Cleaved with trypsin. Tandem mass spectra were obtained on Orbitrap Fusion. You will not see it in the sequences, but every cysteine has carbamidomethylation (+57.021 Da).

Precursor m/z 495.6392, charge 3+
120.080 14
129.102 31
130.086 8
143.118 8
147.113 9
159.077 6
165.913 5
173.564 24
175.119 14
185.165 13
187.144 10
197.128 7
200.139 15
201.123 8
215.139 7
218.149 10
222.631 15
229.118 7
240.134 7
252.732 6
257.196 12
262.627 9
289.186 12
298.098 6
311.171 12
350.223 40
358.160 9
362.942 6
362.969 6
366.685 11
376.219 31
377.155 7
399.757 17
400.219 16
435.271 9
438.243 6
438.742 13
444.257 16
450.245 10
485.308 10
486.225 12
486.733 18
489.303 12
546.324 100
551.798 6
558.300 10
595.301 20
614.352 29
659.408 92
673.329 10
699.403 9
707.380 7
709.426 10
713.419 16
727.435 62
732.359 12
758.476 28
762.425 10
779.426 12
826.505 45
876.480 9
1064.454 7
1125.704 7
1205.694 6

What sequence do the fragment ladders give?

Precursor neutral mass is 1483.896 Da (m/z 495.6392, charge state 3+).

The y series is read from the C-terminus and starts from water plus a proton (19.018):
y1 147.113: +128.095 = K
y2 218.149: +71.036 = A
y3 289.186: +71.037 = A
y4 376.219: +87.033 = S
y5 489.303: +113.084 = L/I
y6 546.324: +57.021 = G
y7 659.408: +113.084 = L/I
y8 758.476: +99.068 = V
Step from the final y ion to the whole peptide (MH+): 726.43 = a gap, left open

b series, read from the N-terminus, beginning at a proton (1.007):
b2 257.196: +256.189 = perhaps K + K
b4 485.308: +228.112 = a gap that could be D + L/I, or E + V, or M + P
b5 614.352: +129.044 = E
b6 727.435: +113.083 = L/I
b7 826.505: +99.070 = V

The steps fix <256.189><228.112>ELVLGLSAAK, where a mass stands for residues that they leave open. Leu and Ile weigh the same, so both are written L.

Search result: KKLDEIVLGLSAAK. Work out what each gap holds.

The gap of 256.189 is KK, calculated 256.190.
The gap of 228.112 is LD, calculated 228.111.
Calculated mass 1483.897 Da; observed 1483.896 Da.

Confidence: 0.99
Peak labels:
- b2++, 129.102
- y1-NH3, 130.086
- y1, 147.113
- SA internal, 159.077
- y2-H2O, 200.139
- y2-NH3, 201.123
- y2, 218.149
- LD internal, 229.118
- b2, 257.196
- y3, 289.186
- LDE internal, 358.160
- y4, 376.219
- b4, 485.308
- y5, 489.303
- y6, 546.324
- b5, 614.352
- y7, 659.408
- b6-H2O, 709.426
- b6, 727.435
- y8, 758.476
- b7, 826.505